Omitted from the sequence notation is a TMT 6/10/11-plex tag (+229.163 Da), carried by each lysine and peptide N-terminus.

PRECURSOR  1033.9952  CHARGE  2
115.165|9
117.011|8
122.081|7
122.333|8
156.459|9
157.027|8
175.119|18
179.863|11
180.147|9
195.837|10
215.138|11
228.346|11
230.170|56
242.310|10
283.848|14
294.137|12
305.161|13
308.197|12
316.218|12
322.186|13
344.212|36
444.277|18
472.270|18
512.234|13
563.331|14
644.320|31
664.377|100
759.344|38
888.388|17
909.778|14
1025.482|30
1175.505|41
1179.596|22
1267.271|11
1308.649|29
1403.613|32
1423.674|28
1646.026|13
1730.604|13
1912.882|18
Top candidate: NQGDDEGTEIDTLQFR - 99%
Molecular formula: C83[13C]4H136N23[15N]O34; Precursor mass error: +0.2 ppm; Share of listed intensity explained: 72%; Cleavages seen: 10 of 15; Source protein: DNA-directed RNA polymerases I and III subunit RPAC1 (POLR1C, A0A8C0QML3); Organism: Canis lupus; Precursor neutral mass: 2065.976 Da
Peaks accounted for: y1 at 175.119, internal TL at 215.138, tag ion at 230.170, y2-NH3 at 305.161, a1 at 316.218, y2 at 322.186, b1 at 344.212, a2 at 444.277, b2 at 472.270, y4 at 563.331, b4 at 644.320, y5 at 664.377, b5 at 759.344, b6 at 888.388, prec-NH3++ at 1025.482, b9 at 1175.505, y10 at 1179.596, y11 at 1308.649, b11 at 1403.613, y12 at 1423.674

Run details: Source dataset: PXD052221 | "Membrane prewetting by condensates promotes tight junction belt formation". organism=Canis lupus familiaris. Proteins were digested with trypsin. Which instrument? Orbitrap Fusion Lumos.